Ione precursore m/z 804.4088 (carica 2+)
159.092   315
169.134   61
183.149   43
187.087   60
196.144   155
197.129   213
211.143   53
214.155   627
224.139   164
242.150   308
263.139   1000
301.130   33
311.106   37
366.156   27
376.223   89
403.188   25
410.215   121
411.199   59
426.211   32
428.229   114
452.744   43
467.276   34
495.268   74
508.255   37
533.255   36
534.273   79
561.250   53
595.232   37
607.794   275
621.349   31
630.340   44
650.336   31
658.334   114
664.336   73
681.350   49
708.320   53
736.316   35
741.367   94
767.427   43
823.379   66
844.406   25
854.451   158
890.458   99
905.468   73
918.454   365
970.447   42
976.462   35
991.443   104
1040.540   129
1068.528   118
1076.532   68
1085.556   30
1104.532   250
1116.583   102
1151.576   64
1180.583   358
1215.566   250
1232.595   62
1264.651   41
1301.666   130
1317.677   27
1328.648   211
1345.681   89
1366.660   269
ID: QIWPLFHYM[Oxidation]LPF, probability 99%
Formula: C82H110N16O16S
Bonds covered: 7 of 11
Protein's organism: Arabidopsis thaliana
Peptide ends: one end was not made by the enzyme
Ions assigned: y2 (263.14) | y3 (376.22) | y6 (823.38) | y7 (970.45) | y9 (1180.58) | y10 (1366.66) | b2 (242.15) | b3 (428.23) | b8 (1085.56) | b9 (1232.60) | b10 (1345.68) | y9-CH4SO (1116.58) | b2-H2O (224.14) | b3-H2O (410.22) | b3-NH3 (411.20) | b4-NH3 (508.26) | b6-H2O (767.43) | b7-NH3 (905.47) | b7-H2O++ (452.74) | b8-NH3 (1068.53) | b8-H2O++ (534.27) | b9-NH3 (1215.57) | b9-H2O++ (607.79) | b10-NH3 (1328.65) | b10-H2O++ (664.34) | a2 (214.16) | a10 (1317.68) | internal PL-CO (183.15) | internal PL (211.14) | internal HY (301.13) | internal YM[Oxidation] (311.11) | internal PLFH (495.27) | internal HYM[Oxidation]L (561.25) | internal FHYM[Oxidation] (595.23) | internal PLFHY (658.33) | W immonium (159.09)

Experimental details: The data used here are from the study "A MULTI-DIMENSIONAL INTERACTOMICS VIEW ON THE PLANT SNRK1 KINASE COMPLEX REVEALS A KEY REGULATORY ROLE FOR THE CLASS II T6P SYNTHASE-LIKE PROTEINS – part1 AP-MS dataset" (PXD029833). Sample species: Arabidopsis thaliana. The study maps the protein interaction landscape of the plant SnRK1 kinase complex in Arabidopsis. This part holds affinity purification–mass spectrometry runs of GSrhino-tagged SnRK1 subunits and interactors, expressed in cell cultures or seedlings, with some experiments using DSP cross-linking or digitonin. Enzyme: trypsin.